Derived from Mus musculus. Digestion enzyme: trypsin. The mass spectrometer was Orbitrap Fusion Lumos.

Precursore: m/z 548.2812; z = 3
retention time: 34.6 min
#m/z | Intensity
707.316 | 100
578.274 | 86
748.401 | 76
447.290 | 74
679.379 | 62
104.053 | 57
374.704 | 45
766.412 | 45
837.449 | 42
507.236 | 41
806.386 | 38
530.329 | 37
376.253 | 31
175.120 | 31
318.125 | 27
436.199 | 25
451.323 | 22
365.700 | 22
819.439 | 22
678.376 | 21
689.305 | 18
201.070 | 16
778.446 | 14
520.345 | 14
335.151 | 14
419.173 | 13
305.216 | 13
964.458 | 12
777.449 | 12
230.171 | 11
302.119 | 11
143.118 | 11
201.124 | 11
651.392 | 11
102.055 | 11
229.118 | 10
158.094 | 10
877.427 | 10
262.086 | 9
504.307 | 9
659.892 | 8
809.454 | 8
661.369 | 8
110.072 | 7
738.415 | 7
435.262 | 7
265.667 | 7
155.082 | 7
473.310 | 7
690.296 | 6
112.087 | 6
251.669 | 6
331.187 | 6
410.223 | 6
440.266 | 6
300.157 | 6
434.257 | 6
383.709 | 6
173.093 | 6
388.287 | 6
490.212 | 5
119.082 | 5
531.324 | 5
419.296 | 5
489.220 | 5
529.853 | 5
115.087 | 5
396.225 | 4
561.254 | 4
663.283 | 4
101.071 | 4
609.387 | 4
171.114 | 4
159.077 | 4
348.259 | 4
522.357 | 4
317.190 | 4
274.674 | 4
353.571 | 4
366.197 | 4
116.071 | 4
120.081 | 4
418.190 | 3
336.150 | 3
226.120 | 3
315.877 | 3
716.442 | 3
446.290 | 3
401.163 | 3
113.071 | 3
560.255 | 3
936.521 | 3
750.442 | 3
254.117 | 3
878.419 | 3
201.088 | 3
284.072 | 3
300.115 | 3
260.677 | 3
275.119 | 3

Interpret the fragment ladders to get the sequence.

In neutral form, the 3+ precursor at m/z 548.2812 has a mass of 1641.822 Da.

y ladder (C-terminus first), start = water + proton (19.018):
y1 175.120: +156.102 = R
y2 335.151: +160.031 = C(+57.02)
y3 436.199: +101.048 = T
y4 507.236: +71.037 = A
y5 578.274: +71.038 = A
y6 707.316: +129.042 = E
y7 806.386: +99.070 = V
y8 877.427: +71.041 = A
y9 964.458: +87.031 = S
MH+ - last y ion: 678.37 = unidentified residues

Stepping through the b ions from the N-terminus, beginning from a proton (1.007):
b1 376.253: +375.246 = A with the terminal +304.21
b2 447.290: +71.037 = A
b4 679.379: +232.089 = tentatively M + T, order unknown
b5 766.412: +87.033 = S
b6 837.449: +71.037 = A
b7 936.521: +99.072 = V

What the steps support is [TMTpro]-AA[gap 232.089]SAVEAATC[Carbamidomethyl]R; they leave the rest open.

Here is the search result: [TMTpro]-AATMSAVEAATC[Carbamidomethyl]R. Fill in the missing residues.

The gap of 232.089 is TM, calculated 232.088.
Total: 1641.814 Da calculated, 1641.822 Da from the precursor.

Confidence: firm
Peak assignments: immonium E = 102.055, immonium M = 104.053, immonium R-NH3 = 112.087, int(AV-CO) = 143.118, int(AT-H2O) = 155.082, y1-NH3 = 158.094, int(SA) = 159.077, int(AV) = 171.114, int(AT) = 173.093, y1 = 175.120, int(EA) = 201.088, int(VE-CO) = 201.124, int(VE) = 229.118, int(TC[Carbamidomethyl]) = 262.086, int(AVE) = 300.157, cleaved tag = 305.216, y2-NH3 = 318.125, y2 = 335.151, a1 = 348.259, b1 = 376.253, y3-H2O = 418.190, y3-NH3 = 419.173, a2 = 419.296, y3 = 436.199, b2 = 447.290, y4-NH3 = 490.212, y4 = 507.236, a3 = 520.345, b3-H2O = 530.329, y5 = 578.274, b4-H2O = 661.369, b4 = 679.379, y6-H2O = 689.305, y6-NH3 = 690.296, y6 = 707.316, a5 = 738.415, b5-H2O = 748.401, b5 = 766.412, y7 = 806.386, a6 = 809.454, b6-H2O = 819.439, b6 = 837.449, y8 = 877.427, b7 = 936.521, y9 = 964.458